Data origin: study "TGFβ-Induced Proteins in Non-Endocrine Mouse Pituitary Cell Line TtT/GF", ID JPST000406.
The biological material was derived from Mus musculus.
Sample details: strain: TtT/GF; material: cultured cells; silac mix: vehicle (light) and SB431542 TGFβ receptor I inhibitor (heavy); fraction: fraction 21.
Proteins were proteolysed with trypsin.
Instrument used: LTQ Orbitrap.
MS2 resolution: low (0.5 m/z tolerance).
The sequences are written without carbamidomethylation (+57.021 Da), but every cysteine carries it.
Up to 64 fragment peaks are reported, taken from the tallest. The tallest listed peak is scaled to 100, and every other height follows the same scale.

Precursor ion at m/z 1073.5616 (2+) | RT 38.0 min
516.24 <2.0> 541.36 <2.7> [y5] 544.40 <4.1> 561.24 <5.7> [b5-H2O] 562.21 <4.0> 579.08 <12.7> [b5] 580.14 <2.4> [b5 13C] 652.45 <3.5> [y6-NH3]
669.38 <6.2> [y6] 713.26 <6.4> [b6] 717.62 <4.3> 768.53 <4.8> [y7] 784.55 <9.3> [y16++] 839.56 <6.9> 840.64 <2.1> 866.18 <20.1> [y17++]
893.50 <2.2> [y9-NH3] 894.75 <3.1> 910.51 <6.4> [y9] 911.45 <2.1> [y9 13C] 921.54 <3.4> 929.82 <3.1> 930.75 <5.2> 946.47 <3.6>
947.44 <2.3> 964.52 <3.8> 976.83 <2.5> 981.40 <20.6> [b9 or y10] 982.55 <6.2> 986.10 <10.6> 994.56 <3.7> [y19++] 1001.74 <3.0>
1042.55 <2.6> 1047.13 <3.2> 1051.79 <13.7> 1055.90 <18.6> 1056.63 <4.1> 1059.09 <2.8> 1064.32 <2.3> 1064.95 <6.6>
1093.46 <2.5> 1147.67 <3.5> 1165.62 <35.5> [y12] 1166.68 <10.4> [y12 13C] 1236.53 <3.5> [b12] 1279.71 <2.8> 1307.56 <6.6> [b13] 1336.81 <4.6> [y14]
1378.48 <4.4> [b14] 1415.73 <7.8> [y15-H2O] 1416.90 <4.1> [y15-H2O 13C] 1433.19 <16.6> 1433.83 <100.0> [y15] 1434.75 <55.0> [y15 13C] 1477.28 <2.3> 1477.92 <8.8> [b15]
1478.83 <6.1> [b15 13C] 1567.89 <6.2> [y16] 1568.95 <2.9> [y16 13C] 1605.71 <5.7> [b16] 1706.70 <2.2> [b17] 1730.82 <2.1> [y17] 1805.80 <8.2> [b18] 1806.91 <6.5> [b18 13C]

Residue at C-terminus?
Lysine [K].

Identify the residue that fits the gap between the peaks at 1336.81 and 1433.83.
The match is proline (P): gap 97.02, residue mass 97.05.

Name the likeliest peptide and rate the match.
TGQEYK(+6)PGNPSAAAVQTVSTK(+6)
Match confidence: 0.99
Competing matches: none in contention

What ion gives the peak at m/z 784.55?
The peak at m/z 784.55 is the ion y16++, which here means the last 16 residues (KPGNPSAAAVQTVSTK), charge 2+.